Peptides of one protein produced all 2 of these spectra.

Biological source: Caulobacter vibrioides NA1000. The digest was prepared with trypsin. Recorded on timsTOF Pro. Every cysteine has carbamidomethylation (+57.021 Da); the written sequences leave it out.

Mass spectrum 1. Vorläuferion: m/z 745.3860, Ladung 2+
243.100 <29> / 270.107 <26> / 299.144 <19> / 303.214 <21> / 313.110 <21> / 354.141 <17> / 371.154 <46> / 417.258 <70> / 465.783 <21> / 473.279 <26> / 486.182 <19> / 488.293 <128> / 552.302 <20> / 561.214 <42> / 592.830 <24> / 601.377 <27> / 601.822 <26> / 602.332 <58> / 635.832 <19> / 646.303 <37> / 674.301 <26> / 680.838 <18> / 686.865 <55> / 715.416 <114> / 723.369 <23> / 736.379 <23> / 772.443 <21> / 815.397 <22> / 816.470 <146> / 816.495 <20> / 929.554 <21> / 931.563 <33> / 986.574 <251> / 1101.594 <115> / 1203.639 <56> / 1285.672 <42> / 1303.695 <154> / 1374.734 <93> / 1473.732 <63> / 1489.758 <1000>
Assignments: {"y2 +RK": 303.214, "y3 +N": 417.258, "y4 +A": 488.293, "y5 +L": 601.377, "y6 +N": 715.416, "y7 +T": 816.470, "y8 +L": 929.554, "y9 +G": 986.574, "y10 +D": 1101.594, "y11²⁺ +T": 601.822, "y12 +T": 1303.695, "y13 +A": 1374.734, "b6": 561.214, "b7 +L": 674.301, "y12-H2O": 1285.672, "b3-H2O": 270.107, "b4-H2O": 371.154, "b5-H2O": 486.182, "a7": 646.303, "precursor-H2O²⁺": 736.379, "precursor": 1489.758}
Suggested sequence: DATTDGLTNLANRK - confident, 99%

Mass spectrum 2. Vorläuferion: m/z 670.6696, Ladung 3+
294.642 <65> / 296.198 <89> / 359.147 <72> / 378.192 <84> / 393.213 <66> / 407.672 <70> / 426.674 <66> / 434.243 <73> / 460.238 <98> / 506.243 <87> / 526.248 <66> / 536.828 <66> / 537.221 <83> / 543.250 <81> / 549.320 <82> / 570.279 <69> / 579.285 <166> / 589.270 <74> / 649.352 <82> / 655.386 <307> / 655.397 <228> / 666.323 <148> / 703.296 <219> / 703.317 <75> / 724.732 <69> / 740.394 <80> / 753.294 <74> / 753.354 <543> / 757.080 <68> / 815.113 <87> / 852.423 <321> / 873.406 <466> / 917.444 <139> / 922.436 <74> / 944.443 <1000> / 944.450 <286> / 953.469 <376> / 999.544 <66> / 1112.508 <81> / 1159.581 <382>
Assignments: {"y5": 579.285, "y6 +S": 666.323, "y7 +S": 753.354, "y8 +V": 852.423, "y9 +T": 953.469, "b5²⁺": 294.642, "b6 +D": 703.296, "b8 +LG": 873.406, "b9 +A": 944.443}
Suggested sequence: RSTNEDLGAITVSSGFAER - confident, 99%

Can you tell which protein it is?
diguanylate cyclase (dgcB, A0A0H3CAN8).

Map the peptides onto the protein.
DATTDGLTNLANRK (179-192), RSTNEDLGAITVSSGFAER (294-312).

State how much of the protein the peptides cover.
They account for 33 of the protein's 353 residues (9%).